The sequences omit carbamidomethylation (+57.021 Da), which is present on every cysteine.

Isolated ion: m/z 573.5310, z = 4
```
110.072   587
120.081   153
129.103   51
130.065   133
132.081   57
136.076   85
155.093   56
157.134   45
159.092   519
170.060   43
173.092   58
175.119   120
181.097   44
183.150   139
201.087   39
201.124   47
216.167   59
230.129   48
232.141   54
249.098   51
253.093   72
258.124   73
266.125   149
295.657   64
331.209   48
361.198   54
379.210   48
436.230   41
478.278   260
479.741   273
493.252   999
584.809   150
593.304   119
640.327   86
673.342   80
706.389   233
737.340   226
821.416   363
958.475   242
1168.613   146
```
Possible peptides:
  HQLGGPM[+15.9949]WAEPIHDLDFVGR - 99%
Modified residues: oxidation on M7 | Formula: C103H151N29O29S | Calculated monoisotopic mass: 2290.0953 Da | Precursor mass error: -0.2 ppm | Bonds covered: 15 of 19 | Protein match: tRNA (guanine(26)-N(2))-dimethyltransferase (TRMT1, Q9NXH9) | Location: 391-410 | Organism: Homo sapiens | Observed mass: 2290.095 Da | Stretches of unproven order: H1-Q2, W8-E10, P11-I12
Peak annotations:
110.072  imm. H
120.081  imm. F
159.092  imm. W
173.092  int. AE-CO
175.119  y1
201.087  int. AE
230.129  int. WA-CO
232.141  y2
249.098  b2-NH3
253.093  int. HD
258.124  int. WA
266.125  b2
295.657  b6 2+
331.209  y3
361.198  b3-H2O
379.210  b3
436.230  b4
478.278  y4
479.741  y8 2+
493.252  b5
584.809  y10 2+
593.304  y5
640.327  y11-H2O 2+
673.342  b7-CH4SO
706.389  y6
737.340  b7
821.416  y7
958.475  y8
1168.613  y10

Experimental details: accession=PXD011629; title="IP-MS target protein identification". The sample: material: SDS-PAGE gel band of immunoprecipitate; treatment: immunoprecipitation with monoclonal antibody; extract: antibody pull-down, in-gel digest. For digestion, trypsin was used. The fragments were produced by HCD.